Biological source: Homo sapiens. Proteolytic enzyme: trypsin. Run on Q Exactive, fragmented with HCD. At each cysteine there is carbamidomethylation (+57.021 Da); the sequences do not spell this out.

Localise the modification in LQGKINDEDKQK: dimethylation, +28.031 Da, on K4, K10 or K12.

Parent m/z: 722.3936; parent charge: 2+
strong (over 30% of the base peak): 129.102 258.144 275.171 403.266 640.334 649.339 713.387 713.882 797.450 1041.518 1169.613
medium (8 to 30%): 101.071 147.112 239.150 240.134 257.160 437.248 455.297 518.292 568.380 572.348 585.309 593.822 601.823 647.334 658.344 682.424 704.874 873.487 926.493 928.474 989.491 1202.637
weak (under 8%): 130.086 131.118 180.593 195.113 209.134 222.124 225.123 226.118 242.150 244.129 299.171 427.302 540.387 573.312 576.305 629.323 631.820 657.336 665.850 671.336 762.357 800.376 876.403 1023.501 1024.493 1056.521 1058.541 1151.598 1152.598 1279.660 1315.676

On the basis of y3 at 403.266, b7 at 797.450 and b9 at 1041.518, the site that fits is K4, not K10. b11(2+) at 649.339, b9 at 1041.518 and b10 at 1169.613: consistent with K4, not with K12. The site is K4, that is, LQGK(me2)INDEDKQK.

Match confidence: 0.90
Fragment annotation: y1 (147.112); y2 (275.171); y3 (403.266); y4 (518.292); y5 (647.334); y6 (762.357); y7 (876.403); y8 (989.491); y9(2+) (573.312); y10 (1202.637); y10(2+) (601.823); y11(2+) (665.850); b2 (242.150); b3 (299.171); b4 (455.297); b5 (568.380); b6 (682.424); b7 (797.450); b8 (926.493); b9 (1041.518); b10 (1169.613); b10(2+) (585.309); b11(2+) (649.339); y1-H2O (129.102); y1-NH3 (130.086); y2-H2O (257.160); y2-NH3 (258.144); y5-H2O (629.323); y11-NH3(2+) (657.336); b2-NH3 (225.123); b9-H2O (1023.501); b9-NH3 (1024.493); b10-H2O (1151.598); b10-H2O(2+) (576.305); b11-H2O (1279.660); b11-H2O(2+) (640.334); a4 (427.302); a5 (540.387); precursor-H2O(2+) (713.387); precursor-NH3(2+) (713.882); internal DK (244.129); imm. Q (101.071); b10-H2O 13C (1152.598)